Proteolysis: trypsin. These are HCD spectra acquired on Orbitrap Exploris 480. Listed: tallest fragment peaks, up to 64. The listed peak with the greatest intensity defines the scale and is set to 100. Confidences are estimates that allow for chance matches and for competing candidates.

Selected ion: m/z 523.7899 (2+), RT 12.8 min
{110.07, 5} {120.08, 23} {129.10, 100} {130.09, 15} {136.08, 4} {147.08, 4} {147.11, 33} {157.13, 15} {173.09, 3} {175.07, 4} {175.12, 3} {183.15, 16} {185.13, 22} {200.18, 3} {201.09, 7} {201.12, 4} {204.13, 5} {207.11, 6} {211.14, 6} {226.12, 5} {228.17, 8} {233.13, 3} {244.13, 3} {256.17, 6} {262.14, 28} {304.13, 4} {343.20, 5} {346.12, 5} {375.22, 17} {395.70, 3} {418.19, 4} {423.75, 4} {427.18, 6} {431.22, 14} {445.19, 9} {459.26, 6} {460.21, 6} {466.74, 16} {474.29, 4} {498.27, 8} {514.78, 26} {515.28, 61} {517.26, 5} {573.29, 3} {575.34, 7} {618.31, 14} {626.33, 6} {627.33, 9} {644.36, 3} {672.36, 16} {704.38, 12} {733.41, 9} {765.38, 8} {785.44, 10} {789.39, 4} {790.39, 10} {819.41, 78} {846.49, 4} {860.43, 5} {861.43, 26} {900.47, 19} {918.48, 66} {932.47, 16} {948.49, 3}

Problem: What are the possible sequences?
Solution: KVDETVLDK (firm, 99%)

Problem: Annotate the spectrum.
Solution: 129.10 (y1-H2O), 130.09 (y1-NH3), 147.11 (y1), 200.18 (a2), 201.12 (internal TV), 211.14 (b2-NH3), 228.17 (b2), 244.13 (y2-H2O), 262.14 (y2), 343.20 (b3), 346.12 (internal DET), 375.22 (y3), 445.19 (internal VDET), 474.29 (y4), 514.78 (precursor-H2O(2+)), 515.28 (precursor-NH3(2+)), 573.29 (b5), 575.34 (y5), 644.36 (a6), 672.36 (b6), 704.38 (y6), 785.44 (b7), 819.41 (y7), 900.47 (b8), 918.48 (y8)

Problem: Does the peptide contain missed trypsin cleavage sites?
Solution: Number missed: 1, directly after K1.

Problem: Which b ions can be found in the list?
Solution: b2, b3, b5, b6, b7 and b8.

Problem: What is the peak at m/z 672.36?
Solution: m/z 672.36 represents b6, namely the first 6 residues (KVDETV), charge 1+.

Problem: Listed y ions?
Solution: y1, y2, y3, y4, y5, y6, y7 and y8.